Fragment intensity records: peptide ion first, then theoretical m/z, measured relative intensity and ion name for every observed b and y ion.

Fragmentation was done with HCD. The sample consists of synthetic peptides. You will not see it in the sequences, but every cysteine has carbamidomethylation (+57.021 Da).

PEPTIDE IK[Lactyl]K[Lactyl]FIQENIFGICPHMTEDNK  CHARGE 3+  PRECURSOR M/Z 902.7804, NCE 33
147.113	33	y1
261.156	46	y2
314.207	90	b2
376.183	10	y3
437.690	10	y7²⁺
505.225	11	y4
514.324	100	b3
606.273	30	y5
661.392	44	b4
774.476	16	b5
874.372	25	y7
971.425	78	y8
1301.561	12	y11

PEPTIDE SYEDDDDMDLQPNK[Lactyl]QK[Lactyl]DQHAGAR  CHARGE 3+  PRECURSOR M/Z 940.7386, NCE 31
175.119	18	y1
251.103	50	b2
256.140	1	y5²⁺
303.178	13	y3
374.215	18	y4
377.683	3	y7²⁺
380.145	9	b3
477.741	5	y8²⁺
495.172	3	b4
511.274	16	y5
541.771	3	y9²⁺
610.199	5	b5
639.332	23	y6
641.829	4	y10²⁺
698.850	4	y11²⁺
725.226	1	b6
747.376	100	y12²⁺
754.359	16	y7
811.406	1	y13²⁺
840.253	5	b7
867.948	10	y14²⁺
925.461	10	y15²⁺
933.870	1	b15²⁺
954.475	13	y8
990.981	9	y16²⁺
1048.495	1	y17²⁺
1082.534	10	y9
1086.320	3	b9
1106.008	1	y18²⁺
1163.522	5	y19²⁺
1199.405	1	b10
1221.035	9	y20²⁺
1282.650	3	y10
1285.557	4	y21²⁺
1327.463	2	b11
1396.693	1	y11
1493.745	38	y12
1621.804	1	y13

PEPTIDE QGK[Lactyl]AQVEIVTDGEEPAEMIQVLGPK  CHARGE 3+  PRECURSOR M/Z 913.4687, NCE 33
147.113	2	y1
186.087	2	b2
244.166	9	y2
301.187	39	y3
342.687	2	b6²⁺
386.203	11	b3
407.209	8	b7²⁺
414.271	17	y4
457.241	13	b4
463.751	5	b8²⁺
513.285	3	b9²⁺
513.340	13	y5
563.809	3	b10²⁺
585.299	12	b5
591.831	23	y11²⁺
641.398	24	y6
684.367	17	b6
754.482	20	y7
813.410	33	b7
885.523	25	y8
926.494	30	b8
1014.565	27	y9
1025.563	14	b9
1085.602	19	y10
1126.610	3	b10
1182.655	100	y11
1241.637	2	b11
1311.698	10	y12
1440.740	4	y13
1497.762	6	y14
1556.744	3	b14
1612.789	3	y15
1713.836	4	y16

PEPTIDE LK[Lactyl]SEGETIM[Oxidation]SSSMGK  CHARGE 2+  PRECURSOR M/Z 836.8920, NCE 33
147.113	22	y1
204.134	23	y2
314.207	100	b2
335.175	16	y3
401.239	35	b3
422.207	23	y4
509.239	22	y5
596.271	43	y6
743.306	38	y7
856.390	18	y8
957.438	25	y9
1086.481	10	y10
1143.502	38	y11
1272.545	25	y12
1359.577	98	y13

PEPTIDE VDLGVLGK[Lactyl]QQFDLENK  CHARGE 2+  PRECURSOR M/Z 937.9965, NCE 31
147.113	20	y1
215.103	29	b2
261.156	40	y2
328.187	22	b3
385.208	100	b4
390.198	16	y3
484.277	40	b5
503.282	32	y4
511.251	2	y8²⁺
597.361	6	b6
611.309	3	y9²⁺
618.309	30	y5
629.346	5	b11²⁺
639.820	1	y10²⁺
654.382	3	b7
686.859	1	b12²⁺
696.362	6	y11²⁺
743.401	1	b13²⁺
745.896	1	y12²⁺
765.378	27	y6
774.407	4	y13²⁺
807.922	1	b14²⁺
830.949	1	y14²⁺
854.498	7	b8
864.944	1	b15²⁺
893.436	22	y7
982.557	2	b9
1021.495	23	y8
1110.615	2	b10
1221.611	19	y9
1257.684	1	b11
1278.632	79	y10
1372.711	1	b12
1391.717	58	y11
1490.785	4	y12
1547.806	6	y13
1660.891	1	y14

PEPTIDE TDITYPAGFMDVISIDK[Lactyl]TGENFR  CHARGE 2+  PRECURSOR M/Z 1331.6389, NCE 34
175.119	11	y1
217.082	35	b2
322.187	7	y2
330.166	30	b3
431.214	35	b4
436.230	19	y3
565.273	4	y4
594.277	10	b5
622.294	23	y5
691.330	5	b6
723.342	24	y6
762.367	1	b7
819.388	2	b8
923.458	86	y7
966.457	2	b9
1035.004	6	y18²⁺
1038.485	54	y8
1116.536	2	y19²⁺
1151.569	19	y9
1238.601	100	y10
1311.593	1	b12
1351.685	58	y11
1450.754	35	y12
1565.781	27	y13
1696.821	23	y14
1843.890	6	y15
1900.911	14	y16
1971.948	6	y17

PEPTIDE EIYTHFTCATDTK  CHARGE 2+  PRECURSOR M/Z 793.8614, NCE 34
147.113	44	y1
243.134	49	b2
248.160	100	y2
363.187	15	y3
464.235	16	y4
507.245	9	b4
535.272	13	y5
540.743	47	y9²⁺
591.266	8	y10²⁺
644.304	17	b5
672.798	12	y11²⁺
695.303	13	y6
791.372	18	b6
796.351	48	y7
943.419	78	y8
1080.478	46	y9
1181.526	29	y10
1344.589	17	y11

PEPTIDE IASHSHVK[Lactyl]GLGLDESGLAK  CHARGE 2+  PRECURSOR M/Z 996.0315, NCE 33
147.113	41	y1
185.128	3	b2
331.234	43	y3
388.255	2	y4
475.287	3	y5
719.357	7	y7
832.441	4	y8
860.455	60	y16²⁺
889.463	4	y9
1059.568	100	y11

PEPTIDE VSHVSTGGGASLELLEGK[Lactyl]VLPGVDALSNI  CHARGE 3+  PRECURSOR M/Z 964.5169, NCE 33
246.145	33	y2
324.167	22	b3
333.177	17	y3
423.235	23	b4
648.333	26	b14²⁺
649.372	19	y12²⁺
769.396	33	b16²⁺
853.416	35	b10
885.468	100	y9
897.965	55	b18²⁺
940.448	23	b11
998.552	34	y10
1004.042	26	b20²⁺
1053.532	24	b12
1182.575	71	b13
1295.659	57	b14
1396.737	28	y28²⁺
1408.743	25	b15
1537.786	38	b16
1594.807	21	b17
1893.992	18	b19

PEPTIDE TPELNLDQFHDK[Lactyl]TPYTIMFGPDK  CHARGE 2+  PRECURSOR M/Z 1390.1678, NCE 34
147.113	9	y1
199.108	15	b2
262.140	9	y2
328.150	25	b3
359.193	51	y3
416.214	100	y4
441.234	12	b4
555.277	13	b5
563.282	64	y5
668.361	11	b6
694.323	50	y6
755.862	3	b12²⁺
783.388	17	b7
806.386	9	b13²⁺
807.407	13	y7
908.455	16	y8
911.447	7	b8
1043.510	4	b17²⁺
1058.515	8	b9
1168.571	52	y10
1195.574	7	b10
1226.596	6	y20²⁺
1269.618	13	y11
1310.601	12	b11
1469.734	7	y12
1510.717	12	b12
1584.761	16	y13
1611.765	15	b13
1721.820	9	y14

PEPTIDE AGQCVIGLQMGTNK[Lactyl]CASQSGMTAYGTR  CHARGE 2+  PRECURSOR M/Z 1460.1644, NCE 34
129.066	12	b2
175.119	44	y1
257.124	80	b3
276.167	12	y2
333.188	80	y3
496.251	100	y4
567.289	69	y5
668.336	74	y6
686.329	28	b7
856.398	79	y8
943.430	98	y9
1071.489	38	y10
1115.534	18	b11
1158.521	100	y11
1229.558	94	y12
1861.817	19	y17

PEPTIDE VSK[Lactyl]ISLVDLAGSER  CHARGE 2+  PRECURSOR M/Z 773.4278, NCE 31
175.119	37	y1
187.108	8	b2
304.162	10	y2
387.224	39	b3
391.194	14	y3
448.215	23	y4
500.308	11	b4
514.305	6	b9²⁺
519.252	23	y5
549.824	1	b10²⁺
587.340	4	b5
632.336	29	y6
680.378	4	y12²⁺
723.894	1	y13²⁺
747.363	52	y7
799.492	3	b7
846.432	39	y8
959.516	28	y9
1046.548	100	y10
1159.632	42	y11
1242.694	1	b12
1359.748	1	y12
1446.780	1	y13

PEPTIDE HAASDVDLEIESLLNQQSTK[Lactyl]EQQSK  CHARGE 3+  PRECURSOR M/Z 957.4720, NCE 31
147.113	18	y1
209.103	19	b2
234.145	31	y2
280.140	6	b3
291.138	4	b6²⁺
362.203	23	y3
367.172	6	b4
405.193	6	b8²⁺
469.714	38	b9²⁺
482.199	7	b5
490.262	14	y4
504.254	12	y8²⁺
526.256	47	b10²⁺
581.268	18	b6
590.778	6	b11²⁺
619.305	39	y5
634.294	24	b12²⁺
689.334	4	y11²⁺
696.295	35	b7
745.876	4	y12²⁺
747.378	1	b14²⁺
804.399	13	b15²⁺
809.379	44	b8
819.421	17	y6
920.468	21	y7
938.421	100	b9
975.974	1	b18²⁺
1007.500	29	y8
1026.498	15	b19²⁺
1051.505	31	b10
1180.548	25	b11
1255.106	2	b22²⁺
1263.618	9	y10
1267.580	31	b12
1319.136	1	b23²⁺
1362.652	11	b24²⁺
1377.661	29	y11
1380.664	1	b13
1490.745	11	y12
1493.748	4	b14
1603.829	1	y13
1690.861	2	y14
1950.940	1	b18

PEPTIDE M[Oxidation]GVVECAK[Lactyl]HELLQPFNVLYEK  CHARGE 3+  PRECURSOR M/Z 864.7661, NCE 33
147.113	23	y1
205.064	54	b2
276.155	11	y2
304.133	100	b3
403.201	6	b4
439.219	28	y3
505.271	7	y8²⁺
532.244	4	b5
552.303	24	y4
651.371	8	y5
765.414	9	y6
815.435	4	y13²⁺
840.908	4	b14²⁺
912.483	10	y7
915.493	3	y14²⁺
1009.535	88	y8
1137.594	15	y9
1223.128	4	y20²⁺
1250.678	13	y10
1363.762	8	y11
1492.805	7	y12
1629.864	8	y13